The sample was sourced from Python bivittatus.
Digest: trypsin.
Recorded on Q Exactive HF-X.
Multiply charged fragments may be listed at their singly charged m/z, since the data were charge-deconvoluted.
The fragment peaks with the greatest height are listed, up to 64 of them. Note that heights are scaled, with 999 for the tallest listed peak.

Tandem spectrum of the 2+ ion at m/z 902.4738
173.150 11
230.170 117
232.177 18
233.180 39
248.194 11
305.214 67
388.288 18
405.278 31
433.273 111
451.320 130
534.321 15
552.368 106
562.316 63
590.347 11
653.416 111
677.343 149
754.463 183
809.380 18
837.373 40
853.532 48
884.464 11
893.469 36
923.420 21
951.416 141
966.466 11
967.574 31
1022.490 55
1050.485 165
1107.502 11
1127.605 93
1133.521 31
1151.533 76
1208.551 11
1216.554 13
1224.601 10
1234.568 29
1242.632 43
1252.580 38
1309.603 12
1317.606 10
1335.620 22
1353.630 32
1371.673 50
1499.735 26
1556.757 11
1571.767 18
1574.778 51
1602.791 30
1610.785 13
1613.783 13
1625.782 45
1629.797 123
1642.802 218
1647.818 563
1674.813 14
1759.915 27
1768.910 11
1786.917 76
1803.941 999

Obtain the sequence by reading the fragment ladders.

Precursor m/z 902.4738 at 2+ works out to 1802.933 Da neutral mass.

Take water plus a proton (19.018) as the start and read the y series from the C-terminus:
y1 451.320: +432.302 = K(+304.21)
y2 552.368: +101.048 = T
y3 653.416: +101.048 = T
y4 754.463: +101.047 = T
y5 853.532: +99.069 = V
y6 967.574: +114.042 = N
y7 1127.605: +160.031 = C(+57.02)
y8 1242.632: +115.027 = D
y9 1371.673: +129.041 = E
From the final y ion to the whole peptide (MH+): 432.27 = Q with the terminal +304.21

We read the b series from the N-terminus, starting from a proton (1.007):
b1 433.273: +432.266 = Q with the terminal +304.21
b2 562.316: +129.043 = E
b3 677.343: +115.027 = D
b4 837.373: +160.030 = C(+57.02)
b5 951.416: +114.043 = N
b6 1050.485: +99.069 = V
b7 1151.533: +101.048 = T
b8 1252.580: +101.047 = T
b9 1353.630: +101.050 = T
Gap between the last b ion and the whole peptide (MH+, less water): 432.30 = K(+304.21)

The peptide comes out as [TMTpro]-QEDC[Carbamidomethyl]NVTTTK[TMTpro], calculated mass 1802.933 Da.

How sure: 0.99
Peak assignments:
305.21  tag ion
405.28  a1
433.27  b1
451.32  y1
534.32  a2
552.37  y2
562.32  b2
653.42  y3
677.34  b3
754.46  y4
809.38  a4
837.37  b4
853.53  y5
893.47  precursor-18^2
923.42  a5
951.42  b5
967.57  y6
1022.49  a6
1050.49  b6
1127.61  y7
1133.52  b7-18
1151.53  b7
1234.57  b8-18
1242.63  y8
1252.58  b8
1335.62  b9-18
1353.63  b9
1371.67  y9
1803.94  precursor